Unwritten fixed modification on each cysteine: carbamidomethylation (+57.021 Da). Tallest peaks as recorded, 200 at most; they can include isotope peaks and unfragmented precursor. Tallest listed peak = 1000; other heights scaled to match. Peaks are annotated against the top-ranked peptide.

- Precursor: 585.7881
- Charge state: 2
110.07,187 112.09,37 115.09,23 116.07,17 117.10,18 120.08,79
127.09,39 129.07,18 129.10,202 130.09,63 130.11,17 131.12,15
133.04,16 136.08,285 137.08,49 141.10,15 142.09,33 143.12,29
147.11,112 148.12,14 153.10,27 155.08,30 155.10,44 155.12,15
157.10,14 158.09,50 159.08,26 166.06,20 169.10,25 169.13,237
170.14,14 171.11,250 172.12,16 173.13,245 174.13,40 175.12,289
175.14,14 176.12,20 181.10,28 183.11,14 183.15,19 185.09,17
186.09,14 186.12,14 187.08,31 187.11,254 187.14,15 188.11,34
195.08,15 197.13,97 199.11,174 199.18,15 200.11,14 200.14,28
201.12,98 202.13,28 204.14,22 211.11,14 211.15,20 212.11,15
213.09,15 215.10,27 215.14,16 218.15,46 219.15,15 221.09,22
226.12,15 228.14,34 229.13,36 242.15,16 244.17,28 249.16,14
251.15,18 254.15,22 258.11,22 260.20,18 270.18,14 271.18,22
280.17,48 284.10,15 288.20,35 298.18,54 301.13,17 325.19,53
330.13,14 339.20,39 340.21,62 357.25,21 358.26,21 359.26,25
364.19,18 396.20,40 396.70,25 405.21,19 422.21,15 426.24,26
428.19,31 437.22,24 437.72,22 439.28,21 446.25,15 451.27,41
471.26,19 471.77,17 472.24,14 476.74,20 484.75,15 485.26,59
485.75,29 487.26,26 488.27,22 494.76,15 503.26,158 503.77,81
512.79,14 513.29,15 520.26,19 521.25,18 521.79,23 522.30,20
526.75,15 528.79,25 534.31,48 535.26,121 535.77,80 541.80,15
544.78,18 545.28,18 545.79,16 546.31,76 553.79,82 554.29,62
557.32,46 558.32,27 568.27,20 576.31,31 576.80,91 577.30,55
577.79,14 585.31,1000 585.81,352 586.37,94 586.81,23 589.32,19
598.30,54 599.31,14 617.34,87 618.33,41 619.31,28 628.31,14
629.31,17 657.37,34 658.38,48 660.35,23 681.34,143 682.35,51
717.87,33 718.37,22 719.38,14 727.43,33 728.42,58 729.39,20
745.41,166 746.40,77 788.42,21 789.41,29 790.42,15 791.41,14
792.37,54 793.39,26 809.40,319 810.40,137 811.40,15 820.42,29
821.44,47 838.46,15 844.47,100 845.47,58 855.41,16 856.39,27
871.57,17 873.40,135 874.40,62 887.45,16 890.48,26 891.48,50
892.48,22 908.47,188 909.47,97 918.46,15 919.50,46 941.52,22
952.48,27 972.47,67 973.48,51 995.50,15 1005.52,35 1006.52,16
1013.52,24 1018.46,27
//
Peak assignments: y1 +R (175.12); y2 +L (288.20); y3 +Y (451.27); y4 +M[+15.9949] (598.30); y6 +QM[+15.9949] (873.40); y7 +V (972.47); y8 2+ +P (535.26); b2 +TP (199.11); b3 +V (298.18); b4 +Q (426.24); y1-NH3 (158.09); y2-NH3 (271.18); y4-CH4SO (534.31); y5-CH4SO (681.34); y6-CH4SO (809.40); y7-CH4SO (908.47); y8-CH4SO (1005.52); y8-CH4SO 2+ (503.26); y8-NH3 2+ (526.75); b2-H2O (181.10); b3-H2O (280.17); a2 (171.11); a3 (270.18); parent-CH4SO 2+ (553.79); internal PVQ (325.19); imm. R-NH3 (112.09); imm. Y (136.08); imm. Y 13C (137.08); a2 13C (172.12); y1 13C (176.12); b2 13C (200.11); y8-CH4SO 2+ 13C (503.77); y8 2+ 13C (535.77); parent-CH4SO 2+ 13C (554.29); y5-CH4SO 13C (682.35); y6-CH4SO 13C (810.40); y6-CH4SO 13C2 (811.40); y6 13C (874.40); y7-CH4SO 13C (909.47); y7 13C (973.48); y8-CH4SO 13C (1006.52)
Putative IDs:
1. TPVQM[+15.9949]M[+15.9949]YLR	99%
Calculated mass: 1169.5573 Da
Share of listed intensity explained: 33%
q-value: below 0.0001
From protein: Plasminogen activator inhibitor 2 (SERPINB2, P05120)
Protein positions: 230-238
Species: Homo sapiens
Neutral mass: 1169.562 Da
Order not shown by the fragments: none

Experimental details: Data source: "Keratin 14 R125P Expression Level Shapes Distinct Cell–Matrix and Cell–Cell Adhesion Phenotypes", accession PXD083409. Organism of origin: Homo sapiens. The enzyme used for digestion was trypsin. Spectrometer: Q Exactive HF.